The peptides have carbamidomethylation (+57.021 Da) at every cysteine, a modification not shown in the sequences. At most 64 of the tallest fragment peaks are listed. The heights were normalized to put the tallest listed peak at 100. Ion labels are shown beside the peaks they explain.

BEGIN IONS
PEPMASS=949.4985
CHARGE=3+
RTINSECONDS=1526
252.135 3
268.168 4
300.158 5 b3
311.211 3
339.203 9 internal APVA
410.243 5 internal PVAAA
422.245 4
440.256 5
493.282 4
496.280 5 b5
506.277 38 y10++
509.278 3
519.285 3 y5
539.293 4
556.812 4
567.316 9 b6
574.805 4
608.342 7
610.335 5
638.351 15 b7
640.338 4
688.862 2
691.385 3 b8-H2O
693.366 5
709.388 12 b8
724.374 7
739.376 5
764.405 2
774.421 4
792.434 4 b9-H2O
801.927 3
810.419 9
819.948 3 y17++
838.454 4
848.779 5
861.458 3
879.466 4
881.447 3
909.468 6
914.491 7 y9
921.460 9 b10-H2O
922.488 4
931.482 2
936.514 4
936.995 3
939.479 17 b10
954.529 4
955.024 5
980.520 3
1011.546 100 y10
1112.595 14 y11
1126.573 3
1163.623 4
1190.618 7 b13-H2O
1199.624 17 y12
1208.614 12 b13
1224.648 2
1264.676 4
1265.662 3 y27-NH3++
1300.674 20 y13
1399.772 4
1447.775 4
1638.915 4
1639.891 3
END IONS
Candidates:
- VEAPVAAATEPTAPAAVTSTPPAQVAEATK 90%
Modifications: none; Chemical formula: C124H204N32O44; Error: +1.0 ppm; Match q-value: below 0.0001; From protein: Translation initiation factor IF-2 (infB, Q1DAM6); Residues: 142-171; Species: Myxococcus xanthus; Stretches of unproven order: V1-A3, P4-V5, T9-E10, P11-A13, P14-V17, P22-V25, A26-K30

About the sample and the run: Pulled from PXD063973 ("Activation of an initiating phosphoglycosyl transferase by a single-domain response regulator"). Organism of origin: Myxococcus xanthus DK 1622. The sample: strain: DK1622 background; material: cells. Cleavage enzyme: trypsin. MS instrument: Orbitrap Exploris 480 | fragmentation: HCD.